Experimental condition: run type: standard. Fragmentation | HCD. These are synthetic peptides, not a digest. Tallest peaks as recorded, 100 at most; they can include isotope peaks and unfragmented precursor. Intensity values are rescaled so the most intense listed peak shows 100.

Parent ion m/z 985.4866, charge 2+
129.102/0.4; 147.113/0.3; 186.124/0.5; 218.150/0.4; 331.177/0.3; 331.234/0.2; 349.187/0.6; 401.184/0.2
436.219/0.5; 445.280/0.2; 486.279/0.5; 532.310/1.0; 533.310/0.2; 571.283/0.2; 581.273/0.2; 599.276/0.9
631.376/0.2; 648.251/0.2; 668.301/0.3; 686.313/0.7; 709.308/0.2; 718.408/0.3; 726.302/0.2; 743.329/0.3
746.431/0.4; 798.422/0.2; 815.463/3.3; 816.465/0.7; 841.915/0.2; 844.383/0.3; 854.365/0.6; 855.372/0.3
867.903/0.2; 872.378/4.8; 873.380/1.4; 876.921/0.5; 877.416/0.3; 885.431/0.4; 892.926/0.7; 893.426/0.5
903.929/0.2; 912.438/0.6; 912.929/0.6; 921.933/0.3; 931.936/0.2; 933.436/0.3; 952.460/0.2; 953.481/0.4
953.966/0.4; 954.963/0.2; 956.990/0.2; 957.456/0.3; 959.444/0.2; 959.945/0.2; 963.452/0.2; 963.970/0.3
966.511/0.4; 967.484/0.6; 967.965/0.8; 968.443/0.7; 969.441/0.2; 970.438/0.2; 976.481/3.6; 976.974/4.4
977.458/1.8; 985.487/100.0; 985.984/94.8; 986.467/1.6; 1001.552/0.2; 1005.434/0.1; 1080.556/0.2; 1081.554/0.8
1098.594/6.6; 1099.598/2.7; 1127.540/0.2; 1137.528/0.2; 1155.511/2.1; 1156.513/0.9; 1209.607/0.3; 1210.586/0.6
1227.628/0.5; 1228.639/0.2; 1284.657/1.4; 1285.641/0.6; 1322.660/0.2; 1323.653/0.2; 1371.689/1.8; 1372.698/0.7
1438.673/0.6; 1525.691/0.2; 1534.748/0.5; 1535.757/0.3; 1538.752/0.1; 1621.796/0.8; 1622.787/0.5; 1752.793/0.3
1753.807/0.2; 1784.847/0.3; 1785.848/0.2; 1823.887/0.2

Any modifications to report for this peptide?
None to report.

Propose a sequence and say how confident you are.
GKYSYSGEPWPSVSNLAK [secure, 99%]

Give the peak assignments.
147.113 = y_1; 218.150 = y_2; 331.234 = y_3; 445.280 = y_4; 532.310 = y_5; 631.376 = y_6; 718.408 = y_7; 815.463 = y_8; 1001.552 = y_9; 1098.594 = y_10; 1227.628 = y_11; 1284.657 = y_12; 1371.689 = y_13; 1534.748 = y_14; 1621.796 = y_15; 1784.847 = y_16; 892.926 = y_16^2; 186.124 = b_2; 349.187 = b_3; 436.219 = b_4; 599.276 = b_5; 686.313 = b_6; 743.329 = b_7; 872.378 = b_8; 1155.511 = b_10; 1438.673 = b_13; 1525.691 = b_14; 876.921 = b_16^2; 912.438 = b_17^2; 129.102 = y_1-H2O; 1081.554 = y_10-NH3; 331.177 = b_3-H2O; 581.273 = b_5-H2O; 668.301 = b_6-H2O; 726.302 = b_7-NH3; 854.365 = b_8-H2O; 867.903 = b_16-H2O^2; 903.929 = b_17-NH3^2; 571.283 = a_5; 844.383 = a_8; 976.481 = p-H2O^2; 985.487 = p^2; 533.310 = y_5 isotope; 816.465 = y_8 isotope; 855.372 = b_8-H2O isotope; 873.380 = b_8 isotope; 877.416 = b_16^2 isotope; 893.426 = y_16^2 isotope; 985.984 = p^2 isotope; 1099.598 = y_10 isotope; 1156.513 = b_10 isotope; 1228.639 = y_11 isotope; 1372.698 = y_13 isotope; 1535.757 = y_14 isotope; 1622.787 = y_15 isotope; 1785.848 = y_16 isotope

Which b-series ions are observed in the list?
b2, b3, b4, b5, b6, b7, b8, b10, b13, b14, b16 and b17.